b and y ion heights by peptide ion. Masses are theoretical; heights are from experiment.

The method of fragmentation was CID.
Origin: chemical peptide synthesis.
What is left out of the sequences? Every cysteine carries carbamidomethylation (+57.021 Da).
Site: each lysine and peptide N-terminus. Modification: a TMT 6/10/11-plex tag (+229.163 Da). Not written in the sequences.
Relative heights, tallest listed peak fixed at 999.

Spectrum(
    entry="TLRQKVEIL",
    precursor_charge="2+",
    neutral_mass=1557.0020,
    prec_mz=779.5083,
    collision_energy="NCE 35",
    mass_to_charge=np.array([657.419,713.961,592.898,543.363,600.403,958.613,614.403,830.555,331.218,444.302,728.462,1114.715,1227.799]),
    intensity=np.array([999,230,120,70,30,30,20,20,10,10,10,10,10]),
    annotation=["b(7)^2","b(8)^2","b(6)^2","b(5)^2","b(3)","y(6)","y(8)^2","y(5)","b(1)","b(2)","b(4)","y(7)","y(8)"]
)

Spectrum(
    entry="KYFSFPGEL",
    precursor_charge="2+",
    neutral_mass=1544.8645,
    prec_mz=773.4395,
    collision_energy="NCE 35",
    mass_to_charge=np.array([707.892,566.334,1131.660,415.219,492.800,643.371,984.592,897.560,587.428,562.287,614.860,750.491]),
    intensity=np.array([999,430,380,220,180,160,110,70,60,50,50,40]),
    annotation=["b(8)^2","b(5)^2","b(5)","y(4)","b(4)^2","b(7)^2","b(4)","b(3)","b(1)","y(5)","b(6)^2","b(2)"]
)

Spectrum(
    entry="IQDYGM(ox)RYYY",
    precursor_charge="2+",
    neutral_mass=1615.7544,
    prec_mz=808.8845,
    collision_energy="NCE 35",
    mass_to_charge=np.array([586.340,1031.429,718.348,636.816,749.403,343.254,555.284,1274.515,471.313,1146.456,345.145,664.309,868.366,953.460]),
    intensity=np.array([999,609,290,90,80,70,60,60,50,30,20,20,20,20]),
    annotation=["b(3)","y(7)","b(9)^2","b(8)^2","b(4)","b(1)","b(7)^2","y(9)","b(2)","y(8)","y(2)","y(4)","y(6)","b(6)"]
)

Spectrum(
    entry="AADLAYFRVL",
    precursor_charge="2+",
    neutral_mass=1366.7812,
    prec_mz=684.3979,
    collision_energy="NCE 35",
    mass_to_charge=np.array([487.271,881.524,569.316,834.456,618.851,671.393,600.355,768.440,1067.588,301.207,372.244,981.524,996.551,697.403,534.340,231.170,387.271]),
    intensity=np.array([999,909,879,300,240,240,130,120,100,90,80,80,80,60,50,20,20]),
    annotation=["b(3)","y(7)","b(8)^2","b(6)","b(9)^2","b(5)","b(4)","y(6)","y(9)","b(1)","b(2)","b(7)","y(8)","y(5)","y(4)","y(2)","y(3)"]
)

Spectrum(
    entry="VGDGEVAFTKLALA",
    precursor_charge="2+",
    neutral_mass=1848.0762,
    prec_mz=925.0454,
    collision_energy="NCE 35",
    mass_to_charge=np.array([823.980,880.522,501.287,788.461,732.419,1348.804,687.351,786.419,857.457,1063.671,845.566,992.634,1004.525,1162.740,1520.852,744.518,329.239,386.260,1105.573,558.308,1291.782,1463.831]),
    intensity=np.array([999,400,360,350,340,270,140,100,100,90,80,70,60,60,60,50,40,30,30,20,10,10]),
    annotation=["b(12)^2","b(13)^2","b(3)","b(11)^2","y(12)^2","y(11)","b(5)","b(6)","b(7)","y(8)","y(6)","y(7)","b(8)","y(9)","y(13)","y(5)","b(1)","b(2)","b(9)","b(4)","y(10)","y(12)"]
)

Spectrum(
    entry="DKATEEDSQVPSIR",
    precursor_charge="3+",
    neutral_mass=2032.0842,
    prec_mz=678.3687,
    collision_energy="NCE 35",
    mass_to_charge=np.array([624.330,731.875,786.447,781.409,844.954,472.288,566.816,502.295,929.994,345.197,901.474,437.774,1030.516,571.356,667.846,351.731,387.250,666.326,699.415,873.452,1159.559,773.492,1260.607,1331.644,874.540]),
    intensity=np.array([999,529,500,360,230,190,160,130,130,90,80,70,70,60,60,40,40,40,40,30,30,20,20,20,10]),
    annotation=["b(7)^2","b(9)^2","y(7)","b(10)^2","y(13)^2","y(4)","b(6)^2","b(5)^2","b(13)^2","b(1)","y(8)","b(4)^2","y(9)","y(5)","b(8)^2","b(2)^2","b(3)^2","y(12)^2","y(6)","b(12)^2","y(10)","b(3)","y(11)","y(12)","b(4)"]
)

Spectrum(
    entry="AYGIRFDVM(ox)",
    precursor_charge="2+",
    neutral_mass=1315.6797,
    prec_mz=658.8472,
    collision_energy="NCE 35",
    mass_to_charge=np.array([527.217,576.324,1016.487,395.742,634.376,301.207,380.149,464.271,853.424,469.276,521.292,1151.641,790.477]),
    intensity=np.array([999,300,60,50,50,40,30,30,30,20,20,20,10]),
    annotation=["y(4)","b(8)^2","y(8)","b(5)^2","b(4)","b(1)","y(3)","b(2)","y(7)","b(6)^2","b(3)","b(8)","b(5)"]
)

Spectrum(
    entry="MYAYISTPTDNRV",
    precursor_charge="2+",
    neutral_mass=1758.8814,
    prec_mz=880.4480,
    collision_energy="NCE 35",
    mass_to_charge=np.array([758.374,388.230,1372.666,595.311,1165.585,1002.521,958.491,524.274,701.358,1399.685,1236.622,889.437,361.211,1059.538,821.908,802.405,503.257,1257.639,1486.708,274.187,604.305,445.222,501.764]),
    intensity=np.array([999,749,689,569,420,410,390,380,380,370,330,310,290,270,230,180,30,30,30,20,20,10,10]),
    annotation=["b(4)","y(3)","b(10)","b(3)","y(10)","y(9)","b(6)","b(2)","y(6)","y(12)","y(11)","y(8)","b(1)","b(7)","b(12)^2","y(7)","y(4)","b(9)","b(11)","y(2)","y(5)","y(8)^2","y(9)^2"]
)

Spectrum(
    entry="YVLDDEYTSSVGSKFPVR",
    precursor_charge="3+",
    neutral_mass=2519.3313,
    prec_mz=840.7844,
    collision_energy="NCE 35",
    mass_to_charge=np.array([900.970,778.935,720.413,964.482,1064.560,1015.026,1019.620,1173.617,958.484,393.234,492.302,605.386,697.404,1127.546,1075.557,1118.688,1002.022,646.880,510.314,1205.720,518.309,559.848,1292.752,603.364,843.457,962.598,875.566,371.240,1228.594,1393.800,481.803,438.287,835.440,1124.083,1315.625,1402.658,274.187,1556.863,1645.779,1501.726,1558.747]),
    intensity=np.array([999,749,739,639,569,519,480,480,370,310,290,290,240,230,220,200,180,170,140,140,130,130,130,120,120,120,90,80,70,70,50,40,40,40,40,40,20,20,20,10,10]),
    annotation=["y(14)^2","y(12)^2","b(4)","b(6)","y(17)^2","y(16)^2","y(7)","b(17)^2","y(15)^2","b(1)","b(2)","b(3)","y(11)^2","b(7)","b(15)^2","y(8)","b(14)^2","y(10)^2","y(7)^2","y(9)","y(4)","y(8)^2","y(10)","y(9)^2","y(13)^2","y(6)","y(5)","y(3)","b(8)","y(11)","y(6)^2","y(5)^2","b(5)","b(16)^2","b(9)","b(10)","y(2)","y(12)","b(13)","b(11)","b(12)"]
)

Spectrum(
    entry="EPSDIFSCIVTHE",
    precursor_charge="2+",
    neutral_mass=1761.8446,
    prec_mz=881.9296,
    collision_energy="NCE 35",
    mass_to_charge=np.array([808.403,1377.692,658.325,1478.740,771.409,1278.624,1105.535,386.167,359.213,918.477,1165.540,1404.646,285.119,845.382,485.235,1005.509,1307.594,758.350,992.451,543.298,702.827,1220.562,598.320,456.266,553.271,654.300,610.784,423.195,496.729]),
    intensity=np.array([999,879,829,500,460,430,370,340,330,310,310,310,210,180,160,160,160,140,120,100,100,80,50,40,30,30,20,10,10]),
    annotation=["b(12)^2","b(10)","b(4)","b(11)","b(5)","b(9)","y(9)","y(3)","b(1)","b(6)","b(8)","y(12)","y(2)","y(7)","y(4)","b(7)","y(11)","y(6)","y(8)","b(3)","y(12)^2","y(10)","y(5)","b(2)","y(9)^2","y(11)^2","y(10)^2","y(7)^2","y(8)^2"]
)

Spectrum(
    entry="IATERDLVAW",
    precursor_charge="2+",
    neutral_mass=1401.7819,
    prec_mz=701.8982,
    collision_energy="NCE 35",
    mass_to_charge=np.array([599.853,564.335,458.258,1060.542,515.339,644.382,1198.699,343.254,514.801,759.415,888.457,915.510,414.291,989.505,488.287,1127.662,276.134,400.745,530.775,603.314,1028.594,205.097,444.732,375.203,495.256]),
    intensity=np.array([999,410,340,200,180,170,110,90,90,90,80,80,70,70,60,60,50,50,50,50,40,20,20,10,10]),
    annotation=["b(9)^2","b(8)^2","b(6)^2","y(9)","b(3)","b(4)","b(9)","b(1)","b(7)^2","y(6)","y(7)","b(6)","b(2)","y(8)","y(4)","b(8)","y(2)","b(5)^2","y(9)^2","y(5)","b(7)","y(1)","y(7)^2","y(3)","y(8)^2"]
)

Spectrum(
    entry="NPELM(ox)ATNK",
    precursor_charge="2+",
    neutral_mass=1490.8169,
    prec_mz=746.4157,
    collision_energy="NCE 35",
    mass_to_charge=np.array([344.213,1148.618,683.393,490.319,570.308,591.366,662.403]),
    intensity=np.array([999,749,500,250,250,250,250]),
    annotation=["b(1)","y(8)","b(4)","y(2)","b(3)","y(3)","y(4)"]
)

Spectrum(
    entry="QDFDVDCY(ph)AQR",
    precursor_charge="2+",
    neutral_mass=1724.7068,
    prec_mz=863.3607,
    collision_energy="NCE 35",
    mass_to_charge=np.array([949.446,735.351,777.275,991.370,473.256,1253.466,834.419,892.302,1106.397,358.229,620.324,1368.493,1551.602,1352.507,617.244,1109.477,1423.544,374.215,303.178,684.750]),
    intensity=np.array([999,859,779,619,599,490,250,200,160,130,110,110,110,90,50,40,40,20,10,10]),
    annotation=["b(6)","b(4)","y(5)","y(7)","b(2)","y(9)","b(5)","y(6)","y(8)","b(1)","b(3)","y(10)","b(10)","b(8)","y(4)","b(7)","b(9)","y(3)","y(2)","y(10)^2"]
)